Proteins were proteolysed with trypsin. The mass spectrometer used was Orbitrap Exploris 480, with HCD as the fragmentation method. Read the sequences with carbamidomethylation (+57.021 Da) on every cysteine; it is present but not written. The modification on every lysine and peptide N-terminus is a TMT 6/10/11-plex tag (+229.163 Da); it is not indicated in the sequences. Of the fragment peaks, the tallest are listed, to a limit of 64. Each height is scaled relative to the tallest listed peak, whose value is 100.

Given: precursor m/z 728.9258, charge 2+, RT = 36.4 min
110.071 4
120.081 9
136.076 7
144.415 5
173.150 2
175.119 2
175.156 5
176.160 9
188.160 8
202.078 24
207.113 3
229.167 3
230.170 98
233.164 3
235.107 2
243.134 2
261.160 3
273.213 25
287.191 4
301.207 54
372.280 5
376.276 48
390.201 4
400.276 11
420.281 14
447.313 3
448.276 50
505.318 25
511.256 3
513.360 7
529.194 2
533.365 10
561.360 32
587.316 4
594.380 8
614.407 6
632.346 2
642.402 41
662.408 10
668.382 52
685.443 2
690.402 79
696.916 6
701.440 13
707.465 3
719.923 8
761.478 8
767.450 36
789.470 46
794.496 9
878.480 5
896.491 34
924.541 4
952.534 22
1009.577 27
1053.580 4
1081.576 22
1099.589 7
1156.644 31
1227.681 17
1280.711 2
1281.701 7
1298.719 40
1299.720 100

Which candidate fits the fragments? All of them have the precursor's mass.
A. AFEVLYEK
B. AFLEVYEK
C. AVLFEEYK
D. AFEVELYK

B, sequence AFLEVYEK. Matched b and y ions: 10 for A, 14 for B, 8 for C and 6 for D.

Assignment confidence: firm
What each peak is:
m/z 376.276: y1+
m/z 505.318: y2+
m/z 668.382: y3+
m/z 767.450: y4+
m/z 896.491: y5+
m/z 1009.577: y6+
m/z 1156.644: y7+
m/z 301.207: b1+
m/z 448.276: b2+
m/z 561.360: b3+
m/z 690.402: b4+
m/z 789.470: b5+
m/z 952.534: b6+
m/z 1081.576: b7+
m/z 878.480: y5-H2O+
m/z 273.213: a1+
m/z 420.281: a2+
m/z 533.365: a3+
m/z 662.408: a4+
m/z 761.478: a5+
m/z 924.541: a6+
m/z 1053.580: a7+
m/z 719.923: p-H2O++
m/z 233.164: int. FL-CO
m/z 243.134: int. LE
m/z 261.160: int. FL
m/z 390.201: int. FLE
m/z 120.081: Imm-F
m/z 136.076: Imm-Y
m/z 230.170: tag ion